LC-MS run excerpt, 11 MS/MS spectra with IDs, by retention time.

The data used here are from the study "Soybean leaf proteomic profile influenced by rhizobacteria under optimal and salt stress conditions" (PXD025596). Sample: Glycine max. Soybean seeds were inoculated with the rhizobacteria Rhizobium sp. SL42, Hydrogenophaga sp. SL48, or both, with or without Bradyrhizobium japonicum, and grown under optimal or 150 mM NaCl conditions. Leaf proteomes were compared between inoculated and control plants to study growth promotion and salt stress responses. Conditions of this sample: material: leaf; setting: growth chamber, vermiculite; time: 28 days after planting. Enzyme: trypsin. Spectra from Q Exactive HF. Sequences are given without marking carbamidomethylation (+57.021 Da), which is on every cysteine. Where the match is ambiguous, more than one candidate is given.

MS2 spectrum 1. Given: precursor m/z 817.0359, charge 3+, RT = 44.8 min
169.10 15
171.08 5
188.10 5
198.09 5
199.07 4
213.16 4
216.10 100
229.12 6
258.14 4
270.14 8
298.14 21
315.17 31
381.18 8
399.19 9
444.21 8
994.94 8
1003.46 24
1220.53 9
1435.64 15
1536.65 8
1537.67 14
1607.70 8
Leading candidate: TNVEPAETATSQGSGENEENKEK
Estimated confidence: 90%
Alternatives: none close
Bond coverage: 7 of 22
What each peak is:
216.10 → b2
315.17 → b3
1003.46 → y19(2+)
298.14 → b3-17
1435.64 → y13
169.10 → internal PA
1220.53 → y11
399.19 → internal PAET
444.21 → b4
1607.70 → y15
1536.65 → y14
994.94 → y19-17(2+)
229.12 → internal VE
188.10 → a2
198.09 → b2-18
199.07 → b2-17
258.14 → y2-18

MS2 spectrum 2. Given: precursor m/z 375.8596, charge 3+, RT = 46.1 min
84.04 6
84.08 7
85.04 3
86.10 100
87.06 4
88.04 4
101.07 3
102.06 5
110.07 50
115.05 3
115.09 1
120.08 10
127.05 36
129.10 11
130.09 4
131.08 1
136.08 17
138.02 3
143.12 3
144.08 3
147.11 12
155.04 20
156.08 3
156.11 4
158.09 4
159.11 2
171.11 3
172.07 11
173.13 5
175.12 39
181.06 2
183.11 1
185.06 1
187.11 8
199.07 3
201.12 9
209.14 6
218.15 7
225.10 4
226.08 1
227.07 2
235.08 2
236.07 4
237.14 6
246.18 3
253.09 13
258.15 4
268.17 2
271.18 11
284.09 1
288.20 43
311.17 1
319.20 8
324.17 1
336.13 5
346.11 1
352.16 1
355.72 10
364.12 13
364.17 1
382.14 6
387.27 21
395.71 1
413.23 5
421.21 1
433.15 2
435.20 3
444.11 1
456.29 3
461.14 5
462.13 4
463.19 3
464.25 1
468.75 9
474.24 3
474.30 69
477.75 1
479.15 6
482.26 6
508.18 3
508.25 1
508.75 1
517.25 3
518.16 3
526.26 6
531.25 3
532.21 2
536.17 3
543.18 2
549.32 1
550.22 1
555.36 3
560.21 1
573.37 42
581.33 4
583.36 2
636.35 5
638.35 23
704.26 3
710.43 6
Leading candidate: GNEDHVSVIR
Estimated confidence: 99%
Alternatives: none close
Bond coverage: 8 of 9
What each peak is:
86.10 → imm L/I
474.30 → y4
110.07 → imm H
288.20 → y2
573.37 → y5
175.12 → y1
387.27 → y3
155.04 → b2-17
364.12 → internal EDH-18
253.09 → internal DH
172.07 → b2
271.18 → y2-17
355.72 → y6(2+)
468.75 → y8-18(2+)
187.11 → internal VS
209.14 → internal HV-28
237.14 → internal HV
710.43 → y6
382.14 → internal EDH
84.04 → imm E-18
526.26 → y9-17(2+)
413.23 → y7(2+)
102.06 → imm E
158.09 → y1-17
225.10 → internal DH-28
88.04 → imm D
87.06 → imm N
555.36 → y5-18
536.17 → b5-17
456.29 → y4-18
144.08 → a2
159.11 → internal VS-28
477.75 → y8(2+)
352.16 → internal DHV
324.17 → internal HVS
284.09 → b3-17

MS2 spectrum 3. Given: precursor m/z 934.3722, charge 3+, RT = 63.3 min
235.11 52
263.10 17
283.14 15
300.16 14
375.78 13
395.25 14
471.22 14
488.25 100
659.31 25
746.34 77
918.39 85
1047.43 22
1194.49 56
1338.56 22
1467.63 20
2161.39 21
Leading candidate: DFSNDDNSSAPANQGSFEGDSGNPSER
Estimated confidence: 90%
Alternatives: none close
Bond coverage: 8 of 26
What each peak is:
488.25 → y4
918.39 → y9
746.34 → y7
1194.49 → y11
235.11 → a2
659.31 → y6
1338.56 → y13
1047.43 → y10
263.10 → b2
283.14 → internal PAN
471.22 → y4-17

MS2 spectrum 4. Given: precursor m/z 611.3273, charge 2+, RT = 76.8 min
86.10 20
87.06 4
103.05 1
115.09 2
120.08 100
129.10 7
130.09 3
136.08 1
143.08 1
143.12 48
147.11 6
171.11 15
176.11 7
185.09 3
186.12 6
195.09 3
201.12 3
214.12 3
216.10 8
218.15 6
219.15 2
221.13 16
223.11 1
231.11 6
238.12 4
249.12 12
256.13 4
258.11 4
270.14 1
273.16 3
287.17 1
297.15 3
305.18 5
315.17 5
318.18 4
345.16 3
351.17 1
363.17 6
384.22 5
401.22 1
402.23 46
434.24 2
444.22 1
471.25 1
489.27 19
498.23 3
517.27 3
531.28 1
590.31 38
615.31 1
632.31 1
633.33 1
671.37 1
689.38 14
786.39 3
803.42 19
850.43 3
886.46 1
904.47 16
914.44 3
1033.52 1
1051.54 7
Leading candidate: GIFTNVTSPSAK
Estimated confidence: 99%
Alternatives: none close
Bond coverage: 10 of 11
What each peak is:
120.08 → imm F
143.12 → a2
402.23 → y4
590.31 → y6
86.10 → imm L/I
489.27 → y5
803.42 → y8
904.47 → y9
221.13 → internal FT-28
171.11 → b2
689.38 → y7
249.12 → internal FT
216.10 → internal TN
129.10 → y1-18
1051.54 → y10
231.11 → internal FT-18
147.11 → y1
363.17 → internal FTN
218.15 → y2
186.12 → internal NV-28
384.22 → y4-18
305.18 → y3
315.17 → internal TNV
318.18 → b3
87.06 → imm N
238.12 → internal PSA-18
256.13 → internal PSA
201.12 → y2-17
786.39 → y8-17
214.12 → internal NV
517.27 → y10-18(2+)
345.16 → internal FTN-18
130.09 → y1-17
297.15 → internal TNV-18
185.09 → internal SP
444.22 → y9-17(2+)
401.22 → b4-18
471.25 → y5-18
287.17 → y3-18
671.37 → y7-18
615.31 → b6-17
886.46 → y9-18

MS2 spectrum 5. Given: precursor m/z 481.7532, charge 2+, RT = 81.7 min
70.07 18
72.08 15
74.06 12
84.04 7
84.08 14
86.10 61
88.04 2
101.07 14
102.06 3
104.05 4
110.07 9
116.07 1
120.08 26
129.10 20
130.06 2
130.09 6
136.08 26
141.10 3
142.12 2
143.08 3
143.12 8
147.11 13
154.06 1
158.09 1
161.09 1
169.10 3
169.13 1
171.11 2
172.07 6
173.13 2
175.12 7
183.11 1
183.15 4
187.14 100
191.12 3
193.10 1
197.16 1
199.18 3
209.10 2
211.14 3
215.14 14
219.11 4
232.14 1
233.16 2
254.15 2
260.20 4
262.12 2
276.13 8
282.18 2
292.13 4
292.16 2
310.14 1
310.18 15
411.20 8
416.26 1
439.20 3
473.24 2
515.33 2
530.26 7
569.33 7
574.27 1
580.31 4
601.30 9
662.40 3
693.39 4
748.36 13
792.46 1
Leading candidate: TLFAGYYK
Estimated confidence: 99%
Alternatives: none close
Bond coverage: 6 of 7
What each peak is:
187.14 → a2
86.10 → imm L/I
120.08 → imm F
136.08 → imm Y
129.10 → y1-18
310.18 → y2
84.08 → imm K-17
215.14 → b2
147.11 → y1
748.36 → y6
74.06 → a1
601.30 → y5
276.13 → internal FAG
530.26 → y4
130.09 → y1-17
219.11 → internal FA
292.13 → internal AGY
191.12 → internal FA-28
439.20 → internal FAGY
292.16 → y2-18
473.24 → y3

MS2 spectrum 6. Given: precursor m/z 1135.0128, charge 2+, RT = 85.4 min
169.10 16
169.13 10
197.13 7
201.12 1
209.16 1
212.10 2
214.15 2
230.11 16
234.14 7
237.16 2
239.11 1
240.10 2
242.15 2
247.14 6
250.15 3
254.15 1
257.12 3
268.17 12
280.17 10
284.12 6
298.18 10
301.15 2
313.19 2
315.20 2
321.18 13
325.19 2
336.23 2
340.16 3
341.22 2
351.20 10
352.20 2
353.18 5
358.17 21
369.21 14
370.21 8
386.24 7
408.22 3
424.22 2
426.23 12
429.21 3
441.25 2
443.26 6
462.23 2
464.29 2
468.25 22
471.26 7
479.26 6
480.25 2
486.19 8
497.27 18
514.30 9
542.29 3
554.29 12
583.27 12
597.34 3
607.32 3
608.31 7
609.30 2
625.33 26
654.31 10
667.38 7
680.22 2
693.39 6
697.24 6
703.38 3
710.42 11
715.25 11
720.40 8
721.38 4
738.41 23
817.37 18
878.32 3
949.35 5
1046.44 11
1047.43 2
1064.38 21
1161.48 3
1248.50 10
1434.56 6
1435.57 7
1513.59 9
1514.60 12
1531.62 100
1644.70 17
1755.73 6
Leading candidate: APVTQQLPGESDNDYADFSSK
Estimated confidence: 99%
Alternatives: none close
Bond coverage: 16 of 20
What each peak is:
1531.62 → y14
625.33 → b6
738.41 → b7
468.25 → y4
358.17 → internal TQQ
817.37 → y7
497.27 → b5
1644.70 → y15
169.10 → b2
230.11 → internal TQ
369.21 → b4
321.18 → y3
583.27 → y5
426.23 → internal PVTQ
554.29 → internal PVTQQ
268.17 → b3
1514.60 → y14-17
1046.44 → y9
710.42 → a7
280.17 → internal PVT-18
654.31 → y6
169.13 → internal PV-28
351.20 → b4-18
1248.50 → y11
298.18 → internal PVT
1513.59 → y14-18
720.40 → b7-18
370.21 → internal QQL
486.19 → internal PGESD
608.31 → b6-17
1435.57 → y13+i
234.14 → y2
197.13 → internal PV
471.26 → internal TQQL
667.38 → internal PVTQQL
479.26 → b5-18
284.12 → internal PGE
1434.56 → y13
1755.73 → y16-17
721.38 → b7-17
250.15 → b3-18
257.12 → internal QQ
1161.48 → y10
607.32 → b6-18
340.16 → internal TQQ-18
480.25 → b5-17
214.15 → internal QL-28
242.15 → internal QL
341.22 → a4
212.10 → internal TQ-18
201.12 → internal VT

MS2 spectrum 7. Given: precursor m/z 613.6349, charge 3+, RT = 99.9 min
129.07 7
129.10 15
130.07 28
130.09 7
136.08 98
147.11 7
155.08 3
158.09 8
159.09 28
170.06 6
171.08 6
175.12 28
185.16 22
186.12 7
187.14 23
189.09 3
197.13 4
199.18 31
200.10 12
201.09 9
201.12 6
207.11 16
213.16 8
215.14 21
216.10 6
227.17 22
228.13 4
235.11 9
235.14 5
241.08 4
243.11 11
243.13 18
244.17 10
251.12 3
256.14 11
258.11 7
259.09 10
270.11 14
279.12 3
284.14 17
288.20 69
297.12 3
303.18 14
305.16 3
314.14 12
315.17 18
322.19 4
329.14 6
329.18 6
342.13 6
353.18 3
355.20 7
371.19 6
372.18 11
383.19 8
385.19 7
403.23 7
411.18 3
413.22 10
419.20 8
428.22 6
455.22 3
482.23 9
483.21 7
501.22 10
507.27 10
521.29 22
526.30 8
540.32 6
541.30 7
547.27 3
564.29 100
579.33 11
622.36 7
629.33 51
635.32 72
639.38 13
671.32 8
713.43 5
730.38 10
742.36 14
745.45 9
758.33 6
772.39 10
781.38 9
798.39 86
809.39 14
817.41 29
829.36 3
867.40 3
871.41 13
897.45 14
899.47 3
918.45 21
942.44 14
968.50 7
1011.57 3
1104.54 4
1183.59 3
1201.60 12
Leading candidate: IEEELGAEAVYAGANFR
Estimated confidence: 99%
Alternatives: none close
Bond coverage: 13 of 16
What each peak is:
564.29 → y5
136.08 → imm Y
798.39 → y7
635.32 → y6
175.12 → y1
215.14 → a2
243.13 → b2
207.11 → internal YA-28
742.36 → b7
897.45 → y8
942.44 → b9
871.41 → b8
314.14 → internal AGAN
200.10 → internal AGA
243.11 → internal GAN
372.18 → b3
507.27 → y4
259.09 → internal EE
501.22 → b4
201.09 → internal AE
235.11 → internal YA
158.09 → y1-17
671.32 → b6
419.20 → y3-17
483.21 → b4-18
129.07 → internal GA
968.50 → y9
258.11 → internal GAE
371.19 → internal ELGA
329.14 → internal GAEA
241.08 → internal EE-18
322.19 → y2
305.16 → y2-17
547.27 → y5-17
Further peaks fit a co-eluting peptide: LLAQNVPWTSTPEDIR, 3+, precursor 613.99. Ions: b2 227.17, y2 288.20, y3 403.23, b5 540.32, y5 629.33, b6 639.38, y7 817.41, y8 918.45

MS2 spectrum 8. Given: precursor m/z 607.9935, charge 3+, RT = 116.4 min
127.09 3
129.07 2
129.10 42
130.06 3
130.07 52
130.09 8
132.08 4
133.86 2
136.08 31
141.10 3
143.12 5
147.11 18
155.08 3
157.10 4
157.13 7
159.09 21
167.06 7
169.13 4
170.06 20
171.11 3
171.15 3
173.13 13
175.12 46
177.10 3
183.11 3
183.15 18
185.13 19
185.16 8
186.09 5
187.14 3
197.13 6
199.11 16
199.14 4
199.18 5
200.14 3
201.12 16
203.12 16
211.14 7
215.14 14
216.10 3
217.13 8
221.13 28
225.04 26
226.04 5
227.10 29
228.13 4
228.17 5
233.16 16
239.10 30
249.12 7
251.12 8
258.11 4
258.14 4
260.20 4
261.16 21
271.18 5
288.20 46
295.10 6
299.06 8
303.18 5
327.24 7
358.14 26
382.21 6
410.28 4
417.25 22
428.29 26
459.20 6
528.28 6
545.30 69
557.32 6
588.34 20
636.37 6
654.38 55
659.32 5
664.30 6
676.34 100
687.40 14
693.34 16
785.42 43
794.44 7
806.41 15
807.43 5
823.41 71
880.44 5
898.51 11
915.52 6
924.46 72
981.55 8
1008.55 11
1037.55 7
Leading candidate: KVVTPEMLTFMQELR
Estimated confidence: 99%
Alternatives: none close
Bond coverage: 12 of 14
What each peak is:
676.34 → y5
924.46 → y7
823.41 → y6
545.30 → y4
654.38 → b6
175.12 → y1
288.20 → y2
785.42 → b7
227.10 → internal PE
221.13 → internal TF-28
428.29 → b4
358.14 → internal PEM
417.25 → y3
199.11 → internal TP
201.12 → internal VT
215.14 → internal LT
173.13 → internal VT-28
898.51 → b8
981.55 → b9-18
211.14 → b2-17
1037.55 → y8
249.12 → internal TF
327.24 → b3
636.37 → b6-18
528.28 → y4-17
197.13 → internal LT-18
271.18 → y2-17
228.17 → b2
659.32 → y5-17
199.14 → internal VV
410.28 → b4-18
258.11 → internal QE
171.11 → internal TP-28
183.11 → internal VT-18
187.14 → internal LT-28
171.15 → internal VV-28

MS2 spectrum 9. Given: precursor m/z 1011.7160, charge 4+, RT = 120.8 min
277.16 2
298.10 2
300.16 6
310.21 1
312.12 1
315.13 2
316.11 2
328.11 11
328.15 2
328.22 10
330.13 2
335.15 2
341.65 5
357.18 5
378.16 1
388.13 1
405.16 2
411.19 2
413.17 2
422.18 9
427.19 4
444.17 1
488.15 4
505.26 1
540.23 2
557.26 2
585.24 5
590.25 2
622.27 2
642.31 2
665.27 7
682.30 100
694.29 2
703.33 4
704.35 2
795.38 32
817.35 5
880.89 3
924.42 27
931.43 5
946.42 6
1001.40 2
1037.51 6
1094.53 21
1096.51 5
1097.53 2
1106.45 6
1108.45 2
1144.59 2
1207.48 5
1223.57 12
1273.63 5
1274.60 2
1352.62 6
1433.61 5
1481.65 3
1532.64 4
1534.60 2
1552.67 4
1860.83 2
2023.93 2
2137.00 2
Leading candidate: LITPEGEKEFECPDDVYILDQAEEEGLELPYSCR
Estimated confidence: 90%
Alternatives: none close
Bond coverage: 15 of 33
What each peak is:
682.30 → y5
795.38 → y6
924.42 → y7
1094.53 → y9
1223.57 → y10
328.11 → internal PDD
328.22 → b3
422.18 → y3
665.27 → y5-17
1037.51 → y8
946.42 → y16-17(2+)
1352.62 → y11
300.16 → internal EGL
585.24 → y4
357.18 → internal LDQ
1273.63 → b11
341.65 → y5(2+)
488.15 → internal CPDD
427.19 → internal PDDV
703.33 → internal PDDVYI
1481.65 → y12
880.89 → b15(2+)
1144.59 → b10
413.17 → internal PEGE
405.16 → y3-17
277.16 → internal YI
298.10 → internal EGE-18
315.13 → internal DQA
335.15 → y2
316.11 → internal EGE
330.13 → internal DDV
328.15 → internal TPE
444.17 → internal DQAE
505.26 → internal YILD
310.21 → b3-18
388.13 → internal EEE
378.16 → internal DVY

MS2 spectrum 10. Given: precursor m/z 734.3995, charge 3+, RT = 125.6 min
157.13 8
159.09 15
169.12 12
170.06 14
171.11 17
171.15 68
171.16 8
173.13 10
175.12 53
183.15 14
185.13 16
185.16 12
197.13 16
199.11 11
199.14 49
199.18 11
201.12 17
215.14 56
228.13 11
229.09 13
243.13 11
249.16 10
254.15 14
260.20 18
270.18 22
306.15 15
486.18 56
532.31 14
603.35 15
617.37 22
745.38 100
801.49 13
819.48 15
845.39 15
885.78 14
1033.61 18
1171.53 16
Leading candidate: VVAAYLLAVLGGNNTPSADDIK
Estimated confidence: 90%
Alternatives: none close
Bond coverage: 6 of 21
What each peak is:
745.38 → y7
171.15 → a2
486.18 → internal PSADD
199.14 → b2
270.18 → b3
617.37 → b6
260.20 → y2
1171.53 → y12-17
306.15 → internal AAY
801.49 → b8
229.09 → internal GGN
228.13 → internal LGG

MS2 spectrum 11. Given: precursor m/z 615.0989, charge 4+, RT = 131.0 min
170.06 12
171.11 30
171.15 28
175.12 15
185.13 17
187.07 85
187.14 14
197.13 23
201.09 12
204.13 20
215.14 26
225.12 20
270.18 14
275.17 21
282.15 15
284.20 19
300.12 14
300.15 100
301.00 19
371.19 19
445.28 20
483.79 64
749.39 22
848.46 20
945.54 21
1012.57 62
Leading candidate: DALAVVAEIAHQVKPEEIVGIAGK
Estimated confidence: 90%
Alternatives: none close
Bond coverage: 7 of 23
What each peak is:
300.15 → b3
187.07 → b2
1012.57 → y10
171.11 → internal AV
275.17 → y3
204.13 → y2
445.28 → y5
284.20 → internal LAV
371.19 → b4
185.13 → internal AL
282.15 → b3-18
270.18 → internal AVV
201.09 → internal AE